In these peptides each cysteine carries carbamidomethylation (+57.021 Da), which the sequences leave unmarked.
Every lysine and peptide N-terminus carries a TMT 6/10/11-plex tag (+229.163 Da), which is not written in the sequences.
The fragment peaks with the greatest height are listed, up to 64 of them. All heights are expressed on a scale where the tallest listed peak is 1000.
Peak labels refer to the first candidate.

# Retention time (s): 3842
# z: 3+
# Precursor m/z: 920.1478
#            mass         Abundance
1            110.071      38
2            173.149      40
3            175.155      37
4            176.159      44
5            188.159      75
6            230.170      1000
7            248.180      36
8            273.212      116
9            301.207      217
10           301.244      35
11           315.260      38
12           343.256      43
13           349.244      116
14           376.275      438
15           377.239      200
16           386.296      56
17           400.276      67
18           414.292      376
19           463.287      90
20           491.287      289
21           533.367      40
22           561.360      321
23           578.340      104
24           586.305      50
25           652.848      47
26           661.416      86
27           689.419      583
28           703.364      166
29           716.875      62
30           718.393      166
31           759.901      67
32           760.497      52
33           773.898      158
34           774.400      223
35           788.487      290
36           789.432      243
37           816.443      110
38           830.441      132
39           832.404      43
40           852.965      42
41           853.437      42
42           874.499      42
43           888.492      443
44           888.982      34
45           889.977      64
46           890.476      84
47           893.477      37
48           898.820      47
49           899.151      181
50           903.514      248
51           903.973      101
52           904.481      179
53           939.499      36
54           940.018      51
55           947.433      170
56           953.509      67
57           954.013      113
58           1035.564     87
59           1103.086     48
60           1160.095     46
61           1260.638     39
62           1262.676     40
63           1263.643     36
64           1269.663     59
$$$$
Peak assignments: y1 +K at 376.275, y3 +SD at 578.340, y6 +AGM(ox) at 853.437, b1 +F at 377.239, b2 +N at 491.287, b4 +PD at 703.364, b5 +E at 832.404, b6 +D at 947.433, b7(2+) +K at 652.848, b8(2+) +Q at 716.875, b9(2+) +N at 773.898, b10(2+) +L at 830.441, b11(2+) +F at 903.973, b12(2+) +V at 953.509, y5-CH4SO at 718.393, y6-CH4SO at 789.432, y8-CH4SO at 1035.564, a1 at 349.244, a2 at 463.287, precursor-CH4SO(3+) at 898.820, tag ion at 230.170, b9(2+) 13C at 774.400, b11(2+) 13C at 904.481, b12(2+) 13C at 954.013
Best candidate: FNPDEDKQNLFVAGM(ox)SDK [secure, 99%]
Modifications: oxidation on M15
Chemical formula: C113[13C]12H195N26[15N]3O38S
Calculated mass: 2757.4252 Da
Precursor mass error: -1.3 ppm
Intensity explained: 50%
Backbone bonds with an ion: 13 of 17
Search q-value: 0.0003

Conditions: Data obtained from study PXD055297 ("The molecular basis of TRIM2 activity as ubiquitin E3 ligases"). The study's record names Homo sapiens and Mus musculus. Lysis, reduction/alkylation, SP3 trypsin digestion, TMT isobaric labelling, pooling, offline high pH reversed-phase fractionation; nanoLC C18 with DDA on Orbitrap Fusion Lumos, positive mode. Experimental condition: method: TMT isobaric labelling, high pH reversed-phase fractionation, nanoLC-MS/MS DDA; fraction: fraction 3. Proteins were subjected to digestion with trypsin. The experiment used HCD for fragmentation.